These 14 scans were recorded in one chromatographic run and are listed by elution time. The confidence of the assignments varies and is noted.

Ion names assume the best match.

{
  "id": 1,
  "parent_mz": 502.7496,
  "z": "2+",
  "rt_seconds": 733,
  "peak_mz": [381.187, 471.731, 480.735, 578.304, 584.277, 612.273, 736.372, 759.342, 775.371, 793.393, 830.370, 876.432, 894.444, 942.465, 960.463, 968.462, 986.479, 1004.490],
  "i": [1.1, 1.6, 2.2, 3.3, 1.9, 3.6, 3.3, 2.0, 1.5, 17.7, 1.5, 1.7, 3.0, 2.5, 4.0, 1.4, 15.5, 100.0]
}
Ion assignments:
* 1004.49 = precursor
* 793.39 = y8
* 612.27 = b7
* 578.30 = y5
* 736.37 = y7
* 759.34 = b8
* 584.28 = a7
* 876.43 = y9
* 830.37 = b9
Peptide matches:
#1 QT[Dehydrated]GGTGQFAR 0.80

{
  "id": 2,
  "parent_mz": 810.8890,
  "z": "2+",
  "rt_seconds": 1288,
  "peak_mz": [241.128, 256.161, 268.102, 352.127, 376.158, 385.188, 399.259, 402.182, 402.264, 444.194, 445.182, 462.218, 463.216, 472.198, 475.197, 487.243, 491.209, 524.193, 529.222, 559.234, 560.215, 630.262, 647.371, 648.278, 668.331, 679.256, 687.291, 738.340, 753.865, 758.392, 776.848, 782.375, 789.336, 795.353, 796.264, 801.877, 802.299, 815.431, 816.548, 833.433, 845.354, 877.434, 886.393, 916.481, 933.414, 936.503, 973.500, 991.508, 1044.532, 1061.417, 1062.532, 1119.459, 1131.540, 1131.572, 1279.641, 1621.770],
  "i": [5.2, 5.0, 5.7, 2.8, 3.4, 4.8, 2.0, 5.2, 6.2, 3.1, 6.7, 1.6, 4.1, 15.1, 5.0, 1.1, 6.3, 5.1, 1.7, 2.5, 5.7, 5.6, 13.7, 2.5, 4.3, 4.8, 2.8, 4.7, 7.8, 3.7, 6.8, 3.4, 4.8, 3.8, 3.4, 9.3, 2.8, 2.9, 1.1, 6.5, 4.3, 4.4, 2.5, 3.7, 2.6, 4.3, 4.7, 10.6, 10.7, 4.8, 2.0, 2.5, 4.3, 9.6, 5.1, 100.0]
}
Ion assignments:
* 472.20 = b7-H2O
* 647.37 = y7
* 1044.53 = y12
* 1131.57 = y13
* 801.88 = precursor-H2O²⁺
* 753.87 = y18²⁺
* 833.43 = y9
* 402.26 = y4
* 268.10 = b5-H2O
* 630.26 = b9-H2O
* 1061.42 = b14
* 973.50 = y11
* 668.33 = y15²⁺
* 845.35 = b12
* 758.39 = y8-H2O
* 916.48 = y10
* 782.38 = y19²⁺
* 815.43 = y9-H2O
* 687.29 = b10-H2O
* 559.23 = b8-H2O
* 648.28 = b9
* 487.24 = y11²⁺
Peptide matches:
#1 GGGGGGFSAGT[Dehydrated]GESGTGVVK 0.75
#2 GGGGGGFSAGTGE[Dehydrated]SGTGVVK 0.05
#3 GGGGGGFS[Dehydrated]AGTGESGTGVVK 0.05
The fragments leave the site open.
From protein: Cold shock protein (cspC, D9HP82)

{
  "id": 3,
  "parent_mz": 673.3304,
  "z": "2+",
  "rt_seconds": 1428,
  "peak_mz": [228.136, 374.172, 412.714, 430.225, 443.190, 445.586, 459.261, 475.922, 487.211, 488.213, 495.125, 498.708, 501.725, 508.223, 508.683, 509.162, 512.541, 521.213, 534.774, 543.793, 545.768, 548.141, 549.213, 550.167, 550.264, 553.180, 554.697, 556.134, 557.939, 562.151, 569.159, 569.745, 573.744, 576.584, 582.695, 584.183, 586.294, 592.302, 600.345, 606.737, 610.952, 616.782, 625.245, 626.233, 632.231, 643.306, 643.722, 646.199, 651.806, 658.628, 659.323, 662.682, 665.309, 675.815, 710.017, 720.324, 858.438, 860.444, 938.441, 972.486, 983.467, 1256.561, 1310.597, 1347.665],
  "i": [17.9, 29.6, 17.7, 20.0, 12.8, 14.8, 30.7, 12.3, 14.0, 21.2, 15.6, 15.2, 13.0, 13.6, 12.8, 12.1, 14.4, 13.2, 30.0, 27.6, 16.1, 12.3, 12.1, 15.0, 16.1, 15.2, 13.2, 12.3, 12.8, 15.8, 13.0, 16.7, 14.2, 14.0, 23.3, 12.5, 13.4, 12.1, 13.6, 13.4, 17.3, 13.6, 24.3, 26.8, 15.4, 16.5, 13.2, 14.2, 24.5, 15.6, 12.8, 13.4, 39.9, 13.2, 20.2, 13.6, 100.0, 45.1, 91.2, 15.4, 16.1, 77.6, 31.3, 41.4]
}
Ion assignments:
* 858.44 = y8
* 459.26 = y4
* 534.77 = y10-NH3²⁺
* 374.17 = b3
* 488.21 = b4
* 972.49 = y9
Peptide matches:
#1 YN[Ammonia-loss]INPSNTGNLR 0.35

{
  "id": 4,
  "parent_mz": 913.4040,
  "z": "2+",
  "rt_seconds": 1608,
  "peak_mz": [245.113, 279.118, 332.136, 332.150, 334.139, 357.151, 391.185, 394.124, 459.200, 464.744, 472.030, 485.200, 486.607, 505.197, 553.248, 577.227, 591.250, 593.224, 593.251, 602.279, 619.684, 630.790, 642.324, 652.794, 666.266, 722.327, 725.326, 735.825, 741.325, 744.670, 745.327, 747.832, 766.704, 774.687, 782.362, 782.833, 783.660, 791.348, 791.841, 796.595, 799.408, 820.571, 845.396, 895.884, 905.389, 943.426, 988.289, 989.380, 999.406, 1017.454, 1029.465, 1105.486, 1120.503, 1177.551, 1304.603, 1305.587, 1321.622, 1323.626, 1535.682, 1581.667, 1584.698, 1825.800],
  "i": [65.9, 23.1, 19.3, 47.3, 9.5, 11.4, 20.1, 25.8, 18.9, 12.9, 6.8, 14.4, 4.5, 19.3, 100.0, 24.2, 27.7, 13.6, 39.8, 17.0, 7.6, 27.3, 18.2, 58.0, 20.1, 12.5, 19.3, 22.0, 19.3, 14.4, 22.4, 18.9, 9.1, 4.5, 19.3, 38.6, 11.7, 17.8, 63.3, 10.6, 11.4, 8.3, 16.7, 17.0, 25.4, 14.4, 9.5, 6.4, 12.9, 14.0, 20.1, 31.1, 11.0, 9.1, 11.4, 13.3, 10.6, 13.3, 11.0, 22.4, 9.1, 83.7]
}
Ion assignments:
* 553.25 = b11²⁺
* 1825.80 = precursor
* 245.11 = y2
* 652.79 = b13²⁺
* 332.15 = y3
* 593.25 = y5
* 782.83 = b15-NH3²⁺
* 1105.49 = b11
* 1581.67 = b15
* 747.83 = b14²⁺
* 791.35 = b15²⁺
* 999.41 = y8
* 1304.60 = b13
Peptide matches:
#1 GGERPAATSDYQAW[Trp->Kynurenin]SPE 0.40

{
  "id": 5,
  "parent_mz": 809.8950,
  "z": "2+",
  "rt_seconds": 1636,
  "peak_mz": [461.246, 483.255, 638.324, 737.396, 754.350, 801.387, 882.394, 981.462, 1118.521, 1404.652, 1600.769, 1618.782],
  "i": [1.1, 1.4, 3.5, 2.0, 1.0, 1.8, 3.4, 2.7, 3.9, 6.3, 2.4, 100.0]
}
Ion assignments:
* 1618.78 = precursor
* 1404.65 = y12
* 1118.52 = y9
* 638.32 = b6
* 882.39 = y7
* 981.46 = y8
* 737.40 = b7
* 801.39 = precursor-NH3²⁺
* 483.26 = b5-H2O
* 461.25 = y4
Peptide matches:
#1 TINTAHVEYETANR 0.90
Theoretical neutral mass: 1617.7747 Da
From protein: Elongation factor Tu (tufA, Q99QM0)

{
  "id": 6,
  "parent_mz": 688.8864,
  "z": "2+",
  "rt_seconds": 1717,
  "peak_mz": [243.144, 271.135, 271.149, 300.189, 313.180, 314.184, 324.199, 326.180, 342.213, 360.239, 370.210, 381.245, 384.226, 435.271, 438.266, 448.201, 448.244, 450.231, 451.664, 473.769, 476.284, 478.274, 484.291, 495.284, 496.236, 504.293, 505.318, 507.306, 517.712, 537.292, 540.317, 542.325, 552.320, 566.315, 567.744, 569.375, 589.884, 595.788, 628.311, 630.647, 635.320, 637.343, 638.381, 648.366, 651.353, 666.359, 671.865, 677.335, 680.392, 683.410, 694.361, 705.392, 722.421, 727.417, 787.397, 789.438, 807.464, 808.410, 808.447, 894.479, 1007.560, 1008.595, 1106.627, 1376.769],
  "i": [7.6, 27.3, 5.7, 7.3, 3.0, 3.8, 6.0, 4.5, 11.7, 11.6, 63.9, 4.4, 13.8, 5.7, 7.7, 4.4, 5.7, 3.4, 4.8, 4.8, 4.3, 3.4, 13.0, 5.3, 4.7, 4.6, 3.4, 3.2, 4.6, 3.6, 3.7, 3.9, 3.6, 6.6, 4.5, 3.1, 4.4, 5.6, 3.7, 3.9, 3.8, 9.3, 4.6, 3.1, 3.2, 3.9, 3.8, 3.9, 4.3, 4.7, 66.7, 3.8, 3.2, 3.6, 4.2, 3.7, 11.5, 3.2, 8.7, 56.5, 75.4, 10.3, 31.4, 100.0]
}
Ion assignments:
* 1376.77 = precursor
* 1007.56 = y8
* 694.36 = y5
* 370.21 = b4
* 894.48 = y7
* 1106.63 = y9
* 271.14 = b3
* 342.21 = a4
* 360.24 = y2
* 637.34 = y4
* 243.14 = a3
* 495.28 = y8-H2O²⁺
* 683.41 = b7
* 504.29 = y8²⁺
* 677.34 = y5-NH3
* 552.32 = b6-H2O
* 722.42 = b8-H2O
Peptide matches:
#1 GNVVLSLGYNK[Carbamidomethyl]R 0.75

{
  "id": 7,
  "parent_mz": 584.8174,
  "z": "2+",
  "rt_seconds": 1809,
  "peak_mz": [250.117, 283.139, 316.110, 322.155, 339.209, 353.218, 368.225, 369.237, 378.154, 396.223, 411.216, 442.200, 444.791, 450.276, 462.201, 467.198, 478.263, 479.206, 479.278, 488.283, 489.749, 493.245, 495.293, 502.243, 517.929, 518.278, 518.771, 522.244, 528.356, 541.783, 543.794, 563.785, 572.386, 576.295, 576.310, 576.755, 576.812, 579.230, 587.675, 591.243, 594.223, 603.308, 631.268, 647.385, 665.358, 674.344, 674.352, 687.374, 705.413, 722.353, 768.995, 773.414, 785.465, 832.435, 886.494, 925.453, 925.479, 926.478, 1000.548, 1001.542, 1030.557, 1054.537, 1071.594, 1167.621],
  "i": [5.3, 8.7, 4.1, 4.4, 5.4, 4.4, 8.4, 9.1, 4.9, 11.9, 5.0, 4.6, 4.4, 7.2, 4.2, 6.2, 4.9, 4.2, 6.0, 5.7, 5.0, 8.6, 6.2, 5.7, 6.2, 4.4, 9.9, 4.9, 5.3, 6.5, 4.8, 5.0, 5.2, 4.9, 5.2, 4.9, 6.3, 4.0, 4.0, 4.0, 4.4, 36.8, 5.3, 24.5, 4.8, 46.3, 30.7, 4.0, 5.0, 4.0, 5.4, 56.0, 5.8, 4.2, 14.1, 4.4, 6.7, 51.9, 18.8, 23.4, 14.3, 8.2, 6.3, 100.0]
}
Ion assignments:
* 773.41 = y7
* 674.34 = y6
* 603.31 = y5
* 1001.54 = y9 isotope
* 1000.55 = y9
* 886.49 = y8
* 396.22 = b4
* 283.14 = b3
* 368.23 = a4
* 1054.54 = y10-NH3
* 576.81 = precursor-NH3²⁺ isotope
* 495.29 = b5
* 488.28 = y4
* 576.31 = precursor-NH3²⁺
* 478.26 = b5-NH3
Peptide matches:
#1 PANLVADEIAR 0.99
Theoretical neutral mass: 1167.6248 Da
From protein: Glutamate dehydrogenase/leucine dehydrogenase (CCNA_02164, A0A0H3CBC2)

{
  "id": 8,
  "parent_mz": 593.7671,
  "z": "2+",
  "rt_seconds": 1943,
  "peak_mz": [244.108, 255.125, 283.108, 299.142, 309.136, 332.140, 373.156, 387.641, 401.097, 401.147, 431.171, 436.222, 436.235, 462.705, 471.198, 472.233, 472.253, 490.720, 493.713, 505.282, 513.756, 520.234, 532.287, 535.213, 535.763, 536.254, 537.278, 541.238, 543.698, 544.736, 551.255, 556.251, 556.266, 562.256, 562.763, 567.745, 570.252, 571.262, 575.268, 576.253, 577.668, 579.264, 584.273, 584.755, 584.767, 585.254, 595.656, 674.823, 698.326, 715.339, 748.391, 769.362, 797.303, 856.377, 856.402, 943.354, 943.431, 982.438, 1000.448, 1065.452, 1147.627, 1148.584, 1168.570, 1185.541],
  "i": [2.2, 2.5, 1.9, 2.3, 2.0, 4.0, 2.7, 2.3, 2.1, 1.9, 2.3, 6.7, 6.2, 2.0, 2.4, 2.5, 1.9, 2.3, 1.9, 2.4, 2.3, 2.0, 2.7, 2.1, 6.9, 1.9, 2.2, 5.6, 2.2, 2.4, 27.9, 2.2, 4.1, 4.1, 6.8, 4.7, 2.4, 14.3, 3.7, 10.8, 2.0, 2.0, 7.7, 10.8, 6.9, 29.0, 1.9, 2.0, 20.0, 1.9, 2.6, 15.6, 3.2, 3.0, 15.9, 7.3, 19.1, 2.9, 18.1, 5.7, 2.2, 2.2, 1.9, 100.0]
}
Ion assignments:
* 585.25 = precursor-NH3²⁺
* 551.26 = y4
* 698.33 = y5
* 943.43 = y8
* 1000.45 = y9
* 856.40 = y7
* 769.36 = y6
* 584.77 = precursor-H2O²⁺
* 436.24 = y3
* 982.44 = y9-H2O
* 471.20 = b5-H2O
* 244.11 = b2
Peptide matches:
#1 WGSSAFN[Deamidated]NFR 0.95
Theoretical neutral mass: 1185.5203 Da
From protein: Aconitate hydratase (acnA, A0A0H3CE29)

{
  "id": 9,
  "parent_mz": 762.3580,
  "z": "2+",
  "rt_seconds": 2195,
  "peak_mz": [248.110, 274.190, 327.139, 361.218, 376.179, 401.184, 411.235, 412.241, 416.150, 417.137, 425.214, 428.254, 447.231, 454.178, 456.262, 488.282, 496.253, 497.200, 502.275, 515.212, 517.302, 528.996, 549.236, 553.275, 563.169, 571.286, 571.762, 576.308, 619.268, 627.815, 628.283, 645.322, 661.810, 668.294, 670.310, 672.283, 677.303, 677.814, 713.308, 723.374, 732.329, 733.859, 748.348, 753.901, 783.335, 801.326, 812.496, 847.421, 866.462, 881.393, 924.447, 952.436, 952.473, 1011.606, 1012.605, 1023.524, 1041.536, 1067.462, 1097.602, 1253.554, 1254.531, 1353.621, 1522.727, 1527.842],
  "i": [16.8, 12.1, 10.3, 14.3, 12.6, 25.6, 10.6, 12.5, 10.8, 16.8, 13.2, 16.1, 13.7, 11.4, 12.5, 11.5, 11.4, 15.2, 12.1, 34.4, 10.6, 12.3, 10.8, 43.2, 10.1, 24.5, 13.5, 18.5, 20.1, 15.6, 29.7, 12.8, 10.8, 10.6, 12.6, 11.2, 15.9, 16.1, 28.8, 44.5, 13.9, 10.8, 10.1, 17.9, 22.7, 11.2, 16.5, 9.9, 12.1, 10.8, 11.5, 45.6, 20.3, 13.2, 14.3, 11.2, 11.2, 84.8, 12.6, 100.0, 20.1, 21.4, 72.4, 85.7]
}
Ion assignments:
* 1253.55 = y11
* 1067.46 = y10
* 1522.73 = precursor
* 952.44 = y9
* 723.37 = y7
* 553.28 = y5
* 401.18 = int. VWD
* 571.29 = b5
* 783.34 = b7-NH3
* 425.21 = y3
* 456.26 = b4
* 496.25 = y4
* 668.29 = b6-NH3
Peptide matches:
#1 AVVWDNDGLGASYR via the M+1 peak 0.85
Theoretical neutral mass: 1521.7212 Da
From protein: Elongation factor G (fusA, B8H414)

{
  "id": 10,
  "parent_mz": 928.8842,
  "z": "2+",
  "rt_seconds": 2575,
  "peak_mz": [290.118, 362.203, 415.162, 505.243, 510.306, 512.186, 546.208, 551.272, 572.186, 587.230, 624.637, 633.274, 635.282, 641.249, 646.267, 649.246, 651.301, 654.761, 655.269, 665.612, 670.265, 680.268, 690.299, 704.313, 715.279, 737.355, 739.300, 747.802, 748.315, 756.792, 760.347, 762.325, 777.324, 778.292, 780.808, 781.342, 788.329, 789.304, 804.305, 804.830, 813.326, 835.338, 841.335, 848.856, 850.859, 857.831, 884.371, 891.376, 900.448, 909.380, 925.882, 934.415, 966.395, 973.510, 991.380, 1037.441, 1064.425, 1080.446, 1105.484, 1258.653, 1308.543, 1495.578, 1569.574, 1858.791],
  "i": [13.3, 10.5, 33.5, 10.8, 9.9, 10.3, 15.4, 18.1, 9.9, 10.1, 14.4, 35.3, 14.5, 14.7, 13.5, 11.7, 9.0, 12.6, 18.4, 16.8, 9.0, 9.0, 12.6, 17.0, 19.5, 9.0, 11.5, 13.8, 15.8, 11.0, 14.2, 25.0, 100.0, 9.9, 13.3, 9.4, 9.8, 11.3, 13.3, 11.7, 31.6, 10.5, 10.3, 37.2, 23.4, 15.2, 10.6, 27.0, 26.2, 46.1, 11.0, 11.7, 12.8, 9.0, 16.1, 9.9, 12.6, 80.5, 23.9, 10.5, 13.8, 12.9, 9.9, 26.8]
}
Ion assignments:
* 777.32 = y8
* 1080.45 = b10
* 909.38 = b8
* 633.27 = b6
* 415.16 = int. PMAD
* 891.38 = y9
* 762.33 = b7-H2O
* 1308.54 = b12
* 966.40 = b9
* 680.27 = y7
Peptide matches:
#1 ISSSEEFEGNPMADMAAA 0.90
Theoretical neutral mass: 1855.7604 Da
From protein: TonB accessory protein exbB (exbB, A0A0H3CAE9)

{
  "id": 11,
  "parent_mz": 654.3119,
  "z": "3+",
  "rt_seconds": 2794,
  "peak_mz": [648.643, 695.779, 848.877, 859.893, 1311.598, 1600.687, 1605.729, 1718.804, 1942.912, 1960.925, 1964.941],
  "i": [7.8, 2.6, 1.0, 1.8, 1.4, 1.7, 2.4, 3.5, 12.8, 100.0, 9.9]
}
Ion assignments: no ion series assigned
Peptide matches: no reliable match

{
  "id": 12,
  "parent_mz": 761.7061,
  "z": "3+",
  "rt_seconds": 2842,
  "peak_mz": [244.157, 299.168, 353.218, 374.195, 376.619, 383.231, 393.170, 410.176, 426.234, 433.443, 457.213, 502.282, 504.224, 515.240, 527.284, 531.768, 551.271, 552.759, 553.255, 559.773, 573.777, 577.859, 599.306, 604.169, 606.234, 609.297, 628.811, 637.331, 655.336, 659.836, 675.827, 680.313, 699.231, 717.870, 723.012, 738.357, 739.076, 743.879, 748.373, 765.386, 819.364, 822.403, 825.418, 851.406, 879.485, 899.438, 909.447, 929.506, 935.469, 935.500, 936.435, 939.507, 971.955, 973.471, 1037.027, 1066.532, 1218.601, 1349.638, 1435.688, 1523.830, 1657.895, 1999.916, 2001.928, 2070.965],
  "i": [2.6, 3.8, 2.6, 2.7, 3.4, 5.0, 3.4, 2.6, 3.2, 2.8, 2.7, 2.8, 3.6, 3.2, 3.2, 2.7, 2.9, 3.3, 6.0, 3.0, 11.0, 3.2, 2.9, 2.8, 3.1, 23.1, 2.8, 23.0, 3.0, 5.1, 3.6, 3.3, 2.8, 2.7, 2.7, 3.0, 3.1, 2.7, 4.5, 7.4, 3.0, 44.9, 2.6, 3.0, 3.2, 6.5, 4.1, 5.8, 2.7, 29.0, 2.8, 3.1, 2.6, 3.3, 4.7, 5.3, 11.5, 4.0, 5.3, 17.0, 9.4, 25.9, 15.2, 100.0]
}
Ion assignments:
* 2070.97 = y20
* 822.40 = y7
* 935.50 = y8
* 1999.92 = y19
* 637.33 = y5
* 765.39 = y6
* 1066.53 = y9
* 299.17 = int. IGQ
* 374.20 = y6-H2O²⁺
* 825.42 = b9
* 971.96 = y18²⁺
Peptide matches:
#1 VIAGGANNQLADAMIGQTVFDR with a sodium ion in place of a proton (+21.982 Da); the site is not settled 0.40

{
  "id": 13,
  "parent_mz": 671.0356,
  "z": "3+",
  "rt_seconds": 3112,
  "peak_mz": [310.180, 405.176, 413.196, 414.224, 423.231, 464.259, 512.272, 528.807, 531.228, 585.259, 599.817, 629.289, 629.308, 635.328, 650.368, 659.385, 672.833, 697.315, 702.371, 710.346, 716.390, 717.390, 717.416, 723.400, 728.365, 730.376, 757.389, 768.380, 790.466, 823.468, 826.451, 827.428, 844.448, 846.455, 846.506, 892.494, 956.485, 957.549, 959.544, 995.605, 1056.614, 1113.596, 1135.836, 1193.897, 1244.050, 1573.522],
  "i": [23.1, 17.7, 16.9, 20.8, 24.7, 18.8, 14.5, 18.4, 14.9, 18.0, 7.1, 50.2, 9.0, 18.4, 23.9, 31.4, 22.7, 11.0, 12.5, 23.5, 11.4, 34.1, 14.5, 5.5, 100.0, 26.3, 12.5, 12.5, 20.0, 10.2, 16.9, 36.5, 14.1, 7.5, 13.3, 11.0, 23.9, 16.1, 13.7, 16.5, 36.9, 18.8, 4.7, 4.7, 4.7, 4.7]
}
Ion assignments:
* 728.37 = b7
* 629.29 = b6
* 1056.61 = y10
* 827.43 = b8
* 659.39 = y6
* 710.35 = b7-H2O
* 414.22 = y8-NH3²⁺
* 528.81 = y10²⁺
* 826.45 = y8-H2O
* 957.55 = y9
* 844.45 = y8
* 716.39 = y7
Peptide matches:
#1 MTAEPVVVQVLQGDNAVLK 0.90
Theoretical neutral mass: 2010.0820 Da
From protein: Nucleoside diphosphate kinase (ndk, B8GW43)

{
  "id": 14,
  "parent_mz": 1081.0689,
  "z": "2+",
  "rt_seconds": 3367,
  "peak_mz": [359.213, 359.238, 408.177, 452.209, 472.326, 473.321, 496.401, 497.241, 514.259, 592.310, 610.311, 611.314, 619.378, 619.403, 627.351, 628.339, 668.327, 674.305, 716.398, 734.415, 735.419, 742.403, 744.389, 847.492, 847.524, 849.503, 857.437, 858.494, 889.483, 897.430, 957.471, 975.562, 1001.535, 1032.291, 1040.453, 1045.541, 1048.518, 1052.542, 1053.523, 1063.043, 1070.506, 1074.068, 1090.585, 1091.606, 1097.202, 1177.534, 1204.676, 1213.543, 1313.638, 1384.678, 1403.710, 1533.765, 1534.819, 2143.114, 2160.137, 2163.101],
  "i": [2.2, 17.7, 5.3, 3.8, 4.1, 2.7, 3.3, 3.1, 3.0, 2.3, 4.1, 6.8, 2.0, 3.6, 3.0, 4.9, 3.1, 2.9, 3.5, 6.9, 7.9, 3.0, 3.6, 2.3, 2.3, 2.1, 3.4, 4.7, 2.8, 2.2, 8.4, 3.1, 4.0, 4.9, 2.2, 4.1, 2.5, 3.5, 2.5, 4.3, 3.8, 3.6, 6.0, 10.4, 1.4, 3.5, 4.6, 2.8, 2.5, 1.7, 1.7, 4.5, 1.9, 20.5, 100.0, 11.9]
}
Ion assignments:
* 2160.14 = precursor
* 359.24 = y3
* 957.47 = b9
* 735.42 = y6 isotope
* 734.42 = y6
* 611.31 = b6-NH3 isotope
* 1090.59 = y9
* 1533.77 = y13
* 472.33 = y4
* 610.31 = b6-NH3
* 1001.54 = y17²⁺
* 619.40 = y5
* 716.40 = y6-H2O
* 1052.54 = b10-H2O
* 497.24 = b5-NH3
* 975.56 = y8
* 514.26 = b5
* 627.35 = b6
* 1313.64 = b12
* 1053.52 = b10-NH3
* 847.49 = y7
Peptide matches:
#1 ASNIQLNDTIDQLDFIALR via the M+1 peak 0.99
Theoretical neutral mass: 2159.1222 Da
From protein: Zn-dependent hydrolase, glyoxalase II family (CCNA_00483, A0A0H3C6Y7)

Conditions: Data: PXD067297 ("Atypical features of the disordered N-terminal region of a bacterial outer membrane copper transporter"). The sample was sourced from Caulobacter vibrioides NA1000. Digestion: trypsin. Instrument for these spectra: timsTOF Pro.